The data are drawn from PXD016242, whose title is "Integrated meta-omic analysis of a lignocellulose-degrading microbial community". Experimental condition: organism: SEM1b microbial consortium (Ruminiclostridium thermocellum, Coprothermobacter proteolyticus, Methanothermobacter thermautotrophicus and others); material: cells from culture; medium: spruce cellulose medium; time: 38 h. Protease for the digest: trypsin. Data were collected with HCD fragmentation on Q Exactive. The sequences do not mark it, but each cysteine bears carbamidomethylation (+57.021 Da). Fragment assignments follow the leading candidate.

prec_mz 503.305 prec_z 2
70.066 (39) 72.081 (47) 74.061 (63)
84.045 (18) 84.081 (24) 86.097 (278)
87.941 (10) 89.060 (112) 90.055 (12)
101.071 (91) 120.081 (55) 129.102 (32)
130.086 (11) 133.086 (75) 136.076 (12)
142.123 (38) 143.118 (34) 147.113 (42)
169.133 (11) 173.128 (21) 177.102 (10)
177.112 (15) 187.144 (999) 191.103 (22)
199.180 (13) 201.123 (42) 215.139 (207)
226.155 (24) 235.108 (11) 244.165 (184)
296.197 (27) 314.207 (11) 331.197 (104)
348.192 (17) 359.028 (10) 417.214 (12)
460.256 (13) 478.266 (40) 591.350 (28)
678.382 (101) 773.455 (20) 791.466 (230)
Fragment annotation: immonium P (70.066); a1 (74.061); immonium K-NH3 (84.081); immonium L/I (86.097); immonium F (120.081); y1-H2O (129.102); y1-NH3 (130.086); y1 (147.113); LS-CO internal (173.128); a2 (187.144); LS internal (201.123); b2 (215.139); y2-H2O (226.155); FS internal (235.108); y2 (244.165); ILS-H2O internal (296.197); ILS internal (314.207); y3 (331.197); SLF internal (348.192); y4-H2O (460.256); y4 (478.266); y5 (591.350); y6 (678.382); y7-H2O (773.455); y7 (791.466)
Peptide call: TILSLFSPK
Match confidence: 0.99
Modified residues: none
Molecular formula: C48H80N10O13
Theoretical neutral mass: 1004.5906 Da
Matched intensity: 83%
Cleavages seen: 7 of 8
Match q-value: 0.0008
Observed mass: 1004.595 Da
Residues the ladder does not order: T1-I2